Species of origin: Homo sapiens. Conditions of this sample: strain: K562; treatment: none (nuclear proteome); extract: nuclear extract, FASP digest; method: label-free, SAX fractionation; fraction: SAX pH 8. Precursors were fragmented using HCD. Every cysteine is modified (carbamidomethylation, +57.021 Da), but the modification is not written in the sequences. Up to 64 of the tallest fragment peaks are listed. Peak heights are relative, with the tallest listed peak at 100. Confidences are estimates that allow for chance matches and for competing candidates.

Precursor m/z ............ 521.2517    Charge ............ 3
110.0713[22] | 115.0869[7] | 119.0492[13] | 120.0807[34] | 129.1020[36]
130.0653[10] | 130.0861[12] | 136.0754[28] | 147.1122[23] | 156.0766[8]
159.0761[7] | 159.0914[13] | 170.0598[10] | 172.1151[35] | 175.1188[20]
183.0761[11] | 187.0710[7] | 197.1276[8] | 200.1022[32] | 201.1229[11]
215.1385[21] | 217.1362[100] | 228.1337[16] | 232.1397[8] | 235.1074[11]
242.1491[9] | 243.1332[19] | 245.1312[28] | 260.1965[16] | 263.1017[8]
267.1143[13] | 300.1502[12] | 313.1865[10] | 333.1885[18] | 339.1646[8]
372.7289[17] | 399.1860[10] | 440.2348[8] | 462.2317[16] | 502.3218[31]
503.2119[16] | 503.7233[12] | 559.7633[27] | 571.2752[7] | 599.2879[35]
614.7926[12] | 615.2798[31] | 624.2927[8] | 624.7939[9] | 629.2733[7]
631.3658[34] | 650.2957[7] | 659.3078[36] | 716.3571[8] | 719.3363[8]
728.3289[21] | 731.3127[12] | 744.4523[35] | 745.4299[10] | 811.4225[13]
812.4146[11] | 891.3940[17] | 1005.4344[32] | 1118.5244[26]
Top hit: MLAQLNYEHETGR
Probability correct: 99%
Other contenders: none in contention
Calculated mass: 1560.7355 Da
Explained intensity: 48%
From protein: Small subunit processome component 20 homolog (UTP20, O75691)
Location: 2288-2300
Ion assignments: y1 175.1188; y2 232.1397; y3 333.1885; y4 462.2317; y5 599.2879; y5^2+ 300.1502; y6 728.3289; y7 891.3940; y8 1005.4344; y9 1118.5244; y9^2+ 559.7633; y11^2+ 659.3078; b2 245.1312; b10^2+ 615.2798; y10-H2O^2+ 614.7926; a2 217.1362; internal TG 159.0761; internal AQ 200.1022; internal LN 228.1337; internal QL 242.1491; internal LAQ 313.1865; imm(H) 110.0713; imm(Y) 136.0754